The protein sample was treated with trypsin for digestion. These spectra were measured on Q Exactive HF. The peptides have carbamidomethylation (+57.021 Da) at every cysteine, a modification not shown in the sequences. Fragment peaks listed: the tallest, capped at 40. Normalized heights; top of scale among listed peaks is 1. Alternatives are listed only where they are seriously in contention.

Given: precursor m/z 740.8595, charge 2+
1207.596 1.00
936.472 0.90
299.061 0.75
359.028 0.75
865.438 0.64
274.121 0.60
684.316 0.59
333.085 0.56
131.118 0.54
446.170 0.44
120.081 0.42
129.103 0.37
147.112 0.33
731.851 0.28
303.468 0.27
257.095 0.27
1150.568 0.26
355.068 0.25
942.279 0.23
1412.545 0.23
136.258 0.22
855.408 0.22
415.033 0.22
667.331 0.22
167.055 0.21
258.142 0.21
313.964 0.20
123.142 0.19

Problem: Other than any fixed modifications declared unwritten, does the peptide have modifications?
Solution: None.

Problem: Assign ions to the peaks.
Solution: imm F (120.081), y1-H2O (129.103), y1 (147.112), y2-H2O (258.142), b2 (274.121), int(CGD) (333.085), b4 (446.170), y12²⁺ (684.316), prec-H2O²⁺ (731.851), y7 (865.438), y8 (936.472), y10 (1150.568), y11 (1207.596)

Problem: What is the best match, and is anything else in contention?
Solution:
#1 LCGDVAFNEAKEK, 99%

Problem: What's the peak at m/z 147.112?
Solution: The ion y1 accounts for m/z 147.112: the last residue (K), charge 1+.